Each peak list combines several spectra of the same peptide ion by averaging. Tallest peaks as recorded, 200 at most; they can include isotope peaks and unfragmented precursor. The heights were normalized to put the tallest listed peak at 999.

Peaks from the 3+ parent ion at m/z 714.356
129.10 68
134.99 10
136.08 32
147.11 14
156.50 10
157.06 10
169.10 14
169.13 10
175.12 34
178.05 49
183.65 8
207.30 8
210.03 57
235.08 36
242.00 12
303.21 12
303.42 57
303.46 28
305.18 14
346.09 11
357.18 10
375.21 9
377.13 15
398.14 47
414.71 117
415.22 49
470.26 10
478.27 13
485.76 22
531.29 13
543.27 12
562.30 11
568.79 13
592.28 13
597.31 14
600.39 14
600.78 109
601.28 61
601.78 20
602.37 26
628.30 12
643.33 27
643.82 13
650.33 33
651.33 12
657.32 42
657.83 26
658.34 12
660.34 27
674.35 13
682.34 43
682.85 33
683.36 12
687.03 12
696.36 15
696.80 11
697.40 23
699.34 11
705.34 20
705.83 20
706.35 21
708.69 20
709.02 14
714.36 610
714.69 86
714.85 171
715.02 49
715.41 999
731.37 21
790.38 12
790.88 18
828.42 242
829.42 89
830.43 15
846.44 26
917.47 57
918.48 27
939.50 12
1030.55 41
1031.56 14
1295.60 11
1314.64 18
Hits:
1) KTM(ox)GKPPVDDDIPAEEQVR: 99%
Modified residues: oxidation on M3
Elemental formula: C90H149N25O33S
Explained intensity: 44%
Cleavages seen: 9 of 18
Protein: Phosphoglycolate phosphatase (gph, P32662)
Protein's organism: Escherichia coli
Stretches of unproven order: K1-K5, P6-D9, E16-V18
Assigned peaks: internal PA = 169.10, y1 = 175.12, internal DDD = 346.09, y6-H2O++ = 357.18, y7++ = 414.71, y7++ isotope = 415.22, b9++ = 485.76, y4 = 531.29, b10++ = 543.27, b5 = 562.30, b11-NH3++ = 592.28, b11++ = 600.78, b11++ isotope = 601.28, b11++ 2nd isotope = 601.78, b12++ = 657.32, b12++ isotope = 657.83, b12++ 2nd isotope = 658.34, y5 = 660.34, p-NH3+++ = 708.69, p-NH3+++ isotope = 709.02, p+++ = 714.36, p+++ isotope = 714.69, p+++ 2nd isotope = 715.02, y6 = 731.37, y14++ = 790.38, y14++ isotope = 790.88, y7 = 828.42, y7 isotope = 829.42, y7 2nd isotope = 830.43, b12-H2O = 1295.60

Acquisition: Organism: Escherichia coli. The spectra were recorded with HCD fragmentation.